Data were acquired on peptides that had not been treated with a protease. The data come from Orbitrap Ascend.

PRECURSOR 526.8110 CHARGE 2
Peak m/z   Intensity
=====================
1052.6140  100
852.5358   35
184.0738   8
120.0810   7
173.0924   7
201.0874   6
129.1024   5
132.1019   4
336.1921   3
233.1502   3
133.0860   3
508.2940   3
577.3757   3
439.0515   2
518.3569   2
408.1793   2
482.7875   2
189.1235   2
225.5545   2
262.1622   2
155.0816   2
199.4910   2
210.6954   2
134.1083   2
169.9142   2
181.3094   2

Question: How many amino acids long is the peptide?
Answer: It contains 9 residues.

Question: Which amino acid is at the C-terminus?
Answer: The residue is leucine or isoleucine (L/I).

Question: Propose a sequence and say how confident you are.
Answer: AEFKKIFGL
ID confidence: near certain, 99%

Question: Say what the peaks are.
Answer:
| m/z | ion |
|---|---|
| 120.0810 | immonium F |
| 132.1019 | y1 |
| 173.0924 | a2 |
| 189.1235 | y2 |
| 201.0874 | b2 |
| 336.1921 | y3 |
| 577.3757 | y5 |
| 852.5358 | y7 |
| 1052.6140 | prec |

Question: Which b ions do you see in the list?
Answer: b2.